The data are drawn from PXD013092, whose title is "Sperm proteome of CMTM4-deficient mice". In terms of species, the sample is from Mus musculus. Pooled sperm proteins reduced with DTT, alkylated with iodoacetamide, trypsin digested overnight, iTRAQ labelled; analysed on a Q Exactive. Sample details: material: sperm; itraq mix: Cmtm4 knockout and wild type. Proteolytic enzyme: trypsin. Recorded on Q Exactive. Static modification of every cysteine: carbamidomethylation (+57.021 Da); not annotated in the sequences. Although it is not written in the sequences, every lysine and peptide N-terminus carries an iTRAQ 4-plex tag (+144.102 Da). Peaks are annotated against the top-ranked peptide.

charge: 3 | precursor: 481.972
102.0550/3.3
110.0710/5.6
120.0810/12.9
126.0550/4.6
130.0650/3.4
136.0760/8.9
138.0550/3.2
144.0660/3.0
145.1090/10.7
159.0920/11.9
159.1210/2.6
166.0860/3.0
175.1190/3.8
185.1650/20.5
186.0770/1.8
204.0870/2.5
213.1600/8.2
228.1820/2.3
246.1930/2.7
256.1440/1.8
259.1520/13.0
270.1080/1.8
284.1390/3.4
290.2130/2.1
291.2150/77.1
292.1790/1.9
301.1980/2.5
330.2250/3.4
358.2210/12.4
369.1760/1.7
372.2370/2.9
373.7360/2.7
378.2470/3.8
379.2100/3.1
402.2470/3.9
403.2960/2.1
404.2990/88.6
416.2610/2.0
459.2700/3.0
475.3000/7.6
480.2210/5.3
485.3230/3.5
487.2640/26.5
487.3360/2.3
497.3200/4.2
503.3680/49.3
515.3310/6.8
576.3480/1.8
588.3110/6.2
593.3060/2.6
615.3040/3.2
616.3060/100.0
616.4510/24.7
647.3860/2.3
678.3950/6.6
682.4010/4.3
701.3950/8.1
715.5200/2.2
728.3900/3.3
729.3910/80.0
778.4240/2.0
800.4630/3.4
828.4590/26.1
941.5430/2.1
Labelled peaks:
291.2150  y1
404.2990  y2
503.3680  y3
616.4510  y4
715.5200  y5
259.1520  b1
358.2210  b2
487.2640  b3
616.3060  b4
729.3910  b5
828.4590  b6
941.5430  b7
330.2250  a2
459.2700  a3
588.3110  a4
701.3950  a5
800.4630  a6
185.1650  int. LV-CO
213.1600  int. LV
102.0550  imm(E)
145.1090  intact tag
Call: NVEELVIVLK
Conf.: confident
Modifications: only the fixed ones | Formula: C61[13C]6H118N14[15N]2O18 | Calculated monoisotopic mass: 1442.8952 Da | From protein: Coatomer subunit beta (Copb1, Q9JIF7) | Position in protein: 352-361